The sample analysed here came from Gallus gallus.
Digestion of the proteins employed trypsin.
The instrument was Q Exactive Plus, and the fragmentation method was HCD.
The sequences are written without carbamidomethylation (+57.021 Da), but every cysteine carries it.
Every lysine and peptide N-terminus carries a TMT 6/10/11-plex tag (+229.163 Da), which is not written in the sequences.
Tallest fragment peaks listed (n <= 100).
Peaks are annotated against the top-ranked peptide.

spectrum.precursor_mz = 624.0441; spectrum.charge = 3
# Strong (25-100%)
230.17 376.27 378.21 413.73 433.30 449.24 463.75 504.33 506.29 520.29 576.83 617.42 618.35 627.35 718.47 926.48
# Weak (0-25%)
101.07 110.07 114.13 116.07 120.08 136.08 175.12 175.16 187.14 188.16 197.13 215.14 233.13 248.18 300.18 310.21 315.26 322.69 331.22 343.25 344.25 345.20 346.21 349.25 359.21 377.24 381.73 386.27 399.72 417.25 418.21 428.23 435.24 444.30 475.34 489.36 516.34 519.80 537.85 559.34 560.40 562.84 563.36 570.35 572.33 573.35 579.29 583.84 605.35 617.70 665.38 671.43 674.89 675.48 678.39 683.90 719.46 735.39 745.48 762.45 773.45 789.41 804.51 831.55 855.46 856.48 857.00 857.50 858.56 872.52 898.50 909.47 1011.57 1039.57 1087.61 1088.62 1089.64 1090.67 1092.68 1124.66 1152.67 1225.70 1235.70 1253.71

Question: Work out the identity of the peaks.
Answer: 376.27 -> y1 +K; 433.30 -> y2 +G; 504.33 -> y3 +A; 617.42 -> y4 +L; 718.47 -> y5 +T; 831.55 -> y6 +L; 386.27 -> b1 +R; 399.72 -> b5++; 855.46 -> b6 +G; 428.23 -> b6++; 926.48 -> b7 +A; 463.75 -> b7++; 1039.57 -> b8 +I; 520.29 -> b8++; 1152.67 -> b9 +L; 576.83 -> b9++; 1253.71 -> b10 +T; 627.35 -> b10++; 683.90 -> b11++ +L; 909.47 -> b7-NH3; 1235.70 -> b10-H2O; 618.35 -> b10-H2O++; 674.89 -> b11-H2O++; 898.50 -> a7; 1124.66 -> a9; 187.14 -> internal LT-CO; 197.13 -> internal LT-H2O; 215.14 -> internal LT; 230.17 -> whole tag

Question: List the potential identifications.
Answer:
1. RPGEEGAILTLAGK: 0.99

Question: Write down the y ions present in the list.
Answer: y1, y2, y3, y4, y5 and y6.

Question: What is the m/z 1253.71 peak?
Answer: The ion b10 gives the peak at m/z 1253.71; it corresponds to the first 10 residues (RPGEEGAILT), charge 1+.

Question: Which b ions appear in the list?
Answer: b1, b5, b6, b7, b8, b9, b10 and b11.